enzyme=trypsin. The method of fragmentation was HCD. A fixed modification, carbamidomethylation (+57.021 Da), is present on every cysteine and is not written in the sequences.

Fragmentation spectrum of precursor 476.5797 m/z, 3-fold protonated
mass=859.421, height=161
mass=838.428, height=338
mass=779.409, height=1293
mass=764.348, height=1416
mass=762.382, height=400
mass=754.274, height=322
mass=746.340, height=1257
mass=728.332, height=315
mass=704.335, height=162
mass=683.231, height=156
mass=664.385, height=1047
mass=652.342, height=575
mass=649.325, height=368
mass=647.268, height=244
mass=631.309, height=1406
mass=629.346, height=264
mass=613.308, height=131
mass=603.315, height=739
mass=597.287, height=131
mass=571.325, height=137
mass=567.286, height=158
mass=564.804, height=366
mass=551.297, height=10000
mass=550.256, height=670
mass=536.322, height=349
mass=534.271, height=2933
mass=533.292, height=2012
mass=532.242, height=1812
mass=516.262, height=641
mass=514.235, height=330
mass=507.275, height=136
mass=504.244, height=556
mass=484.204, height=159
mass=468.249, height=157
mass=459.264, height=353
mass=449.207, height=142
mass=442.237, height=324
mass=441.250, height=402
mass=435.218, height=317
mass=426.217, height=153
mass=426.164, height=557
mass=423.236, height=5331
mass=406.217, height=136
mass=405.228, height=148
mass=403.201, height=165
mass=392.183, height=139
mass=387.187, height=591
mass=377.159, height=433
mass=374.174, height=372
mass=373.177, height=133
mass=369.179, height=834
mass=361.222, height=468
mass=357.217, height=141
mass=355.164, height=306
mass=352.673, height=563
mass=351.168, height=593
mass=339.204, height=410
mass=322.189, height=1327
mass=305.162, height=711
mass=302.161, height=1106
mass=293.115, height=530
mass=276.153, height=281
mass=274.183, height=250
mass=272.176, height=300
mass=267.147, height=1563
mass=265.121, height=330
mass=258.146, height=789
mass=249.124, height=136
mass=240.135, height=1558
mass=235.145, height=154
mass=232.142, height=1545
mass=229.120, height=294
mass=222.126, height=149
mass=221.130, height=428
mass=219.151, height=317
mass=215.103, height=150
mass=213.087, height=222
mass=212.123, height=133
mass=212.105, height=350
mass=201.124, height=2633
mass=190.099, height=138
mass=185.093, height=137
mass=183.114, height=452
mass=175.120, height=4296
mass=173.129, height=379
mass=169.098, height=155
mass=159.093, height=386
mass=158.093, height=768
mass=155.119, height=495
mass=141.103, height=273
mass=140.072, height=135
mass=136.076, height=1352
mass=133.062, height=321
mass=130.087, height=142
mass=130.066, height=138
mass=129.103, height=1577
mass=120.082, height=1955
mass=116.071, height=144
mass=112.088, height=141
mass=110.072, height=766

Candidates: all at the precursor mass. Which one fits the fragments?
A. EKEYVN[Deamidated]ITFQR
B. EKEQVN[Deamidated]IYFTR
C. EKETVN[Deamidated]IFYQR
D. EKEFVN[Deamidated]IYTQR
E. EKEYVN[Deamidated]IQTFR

Chosen: E (EKEYVN[Deamidated]IQTFR).

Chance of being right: 0.99
Assigned peaks: 551.297: y4+; 423.236: y3+; 175.120: y1+; 534.271: y4-NH3+; 201.124: int. N[Deamidated]I-CO; 533.292: y4-H2O+; 120.082: imm(F); 532.242: b4-H2O+; 267.147: y4-H2O++; 240.135: b2-H2O+; 764.348: b6+; 631.309: b5-H2O+; 136.076: imm(Y); 322.189: y2+; 779.409: y6+; 746.340: b6-H2O+; 664.385: y5+; 369.179: b3-H2O+; 258.146: b2+; 158.093: y1-NH3+; 305.162: y2-NH3+; 550.256: b4+; 387.187: b3+; 293.115: int. EY; 221.130: int. TF-CO; 762.382: y6-NH3+; 374.174: int. EYV-H2O; 649.325: b5+; 265.121: int. EY-CO; 229.120: int. N[Deamidated]I; 276.153: y4++; 859.421: b7-H2O+; 215.103: int. VN[Deamidated]; 405.228: y3-H2O+; 112.088: imm(R-NH3); 392.183: int. EYV; 185.093: b3-H2O++; 406.217: y3-NH3+; 249.124: int. TF; 212.123: y3++